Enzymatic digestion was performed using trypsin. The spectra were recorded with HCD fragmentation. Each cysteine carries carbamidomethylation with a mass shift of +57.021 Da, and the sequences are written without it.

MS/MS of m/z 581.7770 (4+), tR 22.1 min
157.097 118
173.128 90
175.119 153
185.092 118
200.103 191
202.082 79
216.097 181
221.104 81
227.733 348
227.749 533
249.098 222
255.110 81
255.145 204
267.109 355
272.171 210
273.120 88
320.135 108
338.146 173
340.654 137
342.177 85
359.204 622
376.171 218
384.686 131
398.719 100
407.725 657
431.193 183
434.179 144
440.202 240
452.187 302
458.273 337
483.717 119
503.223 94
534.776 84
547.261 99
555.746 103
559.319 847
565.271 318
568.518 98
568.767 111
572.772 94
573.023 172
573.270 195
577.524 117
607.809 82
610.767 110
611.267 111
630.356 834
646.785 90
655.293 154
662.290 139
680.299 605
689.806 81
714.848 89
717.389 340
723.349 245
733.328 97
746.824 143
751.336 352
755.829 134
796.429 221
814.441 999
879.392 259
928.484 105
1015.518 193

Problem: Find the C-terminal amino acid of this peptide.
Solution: The residue is arginine (R).

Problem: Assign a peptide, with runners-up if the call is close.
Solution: EHANIDAQSGSQASNPSATVSPR (99%)

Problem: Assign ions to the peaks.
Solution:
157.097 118 PS-CO internal
173.128 90 none
175.119 153 y1
185.092 118 PS internal
200.103 191 AQ internal
202.082 79 SN internal
216.097 181 QS internal
221.104 81 none
227.733 348 none
227.749 533 none
249.098 222 b2-H2O
255.110 81 QSG-H2O internal
255.145 204 y2-NH3
267.109 355 b2
272.171 210 y2
273.120 88 QSG internal
320.135 108 b3-H2O
338.146 173 b3
340.654 137 b6++
342.177 85 y3-NH3
359.204 622 y3
376.171 218 b7++
384.686 131 none
398.719 100 y8-H2O++
407.725 657 y8++
431.193 183 b8-H2O++
434.179 144 b4-H2O
440.202 240 b8++
452.187 302 b4
458.273 337 y4
483.717 119 b9++
503.223 94 b10-H2O++
534.776 84 y11-H2O++
547.261 99 b5-H2O
555.746 103 b11++
559.319 847 y5
565.271 318 b5
568.518 98 none
568.767 111 none
572.772 94 none
573.023 172 none
573.270 195 none
577.524 117 p-NH3++++
607.809 82 y12++
610.767 110 b12-H2O++
611.267 111 b12-H2O++ isotope
630.356 834 y6
646.785 90 none
655.293 154 b13++
662.290 139 b6-H2O
680.299 605 b6
689.806 81 b14-H2O++
714.848 89 none
717.389 340 y7
723.349 245 y15++
733.328 97 b7-H2O
746.824 143 b15-H2O++
751.336 352 b7
755.829 134 b15++
796.429 221 y8-H2O
814.441 999 y8
879.392 259 b8
928.484 105 y9
1015.518 193 y10

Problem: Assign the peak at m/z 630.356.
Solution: m/z 630.356 = y6; the last 6 residues (ATVSPR), charge 1+.

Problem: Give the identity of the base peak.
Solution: The signal at m/z 814.441 is annotated y8: the last 8 residues (PSATVSPR), charge 1+.

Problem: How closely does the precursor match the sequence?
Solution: m/z calculated: 581.7770. Resulting error: 0.0 ppm.